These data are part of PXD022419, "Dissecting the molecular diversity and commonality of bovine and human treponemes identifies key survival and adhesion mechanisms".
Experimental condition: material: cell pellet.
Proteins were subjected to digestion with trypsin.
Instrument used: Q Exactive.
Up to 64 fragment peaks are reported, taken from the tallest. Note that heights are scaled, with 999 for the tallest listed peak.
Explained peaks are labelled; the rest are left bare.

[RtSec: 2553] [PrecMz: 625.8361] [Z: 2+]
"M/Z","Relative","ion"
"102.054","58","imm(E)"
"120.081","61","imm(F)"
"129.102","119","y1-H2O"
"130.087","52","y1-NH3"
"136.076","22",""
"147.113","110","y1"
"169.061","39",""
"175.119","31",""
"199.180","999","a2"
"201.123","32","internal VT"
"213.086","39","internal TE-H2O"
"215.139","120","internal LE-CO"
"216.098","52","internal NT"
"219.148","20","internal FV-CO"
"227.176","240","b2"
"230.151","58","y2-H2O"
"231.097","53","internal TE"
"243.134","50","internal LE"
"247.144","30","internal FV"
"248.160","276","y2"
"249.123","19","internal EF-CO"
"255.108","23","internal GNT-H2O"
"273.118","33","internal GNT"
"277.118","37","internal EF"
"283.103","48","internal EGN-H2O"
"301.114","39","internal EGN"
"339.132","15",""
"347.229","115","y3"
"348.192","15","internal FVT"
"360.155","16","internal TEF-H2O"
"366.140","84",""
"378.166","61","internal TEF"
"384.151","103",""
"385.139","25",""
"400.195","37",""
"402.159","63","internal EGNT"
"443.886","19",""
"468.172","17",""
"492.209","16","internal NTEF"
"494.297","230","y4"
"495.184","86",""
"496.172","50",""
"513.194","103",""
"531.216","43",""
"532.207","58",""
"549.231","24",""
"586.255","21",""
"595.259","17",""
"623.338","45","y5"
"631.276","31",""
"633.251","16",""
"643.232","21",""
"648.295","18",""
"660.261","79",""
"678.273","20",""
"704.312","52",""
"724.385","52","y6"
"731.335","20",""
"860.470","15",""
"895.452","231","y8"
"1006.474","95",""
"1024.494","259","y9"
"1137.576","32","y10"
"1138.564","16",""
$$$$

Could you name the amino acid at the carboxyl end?
Lysine [K].

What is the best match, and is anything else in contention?
LLEGNTEFVTK
Confidence in the match: 99%

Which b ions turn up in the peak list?
b2.

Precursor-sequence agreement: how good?
Referenced to the computed m/z of 625.8350, the error is +1.8 ppm.

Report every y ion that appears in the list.
y1, y2, y3, y4, y5, y6, y8, y9 and y10.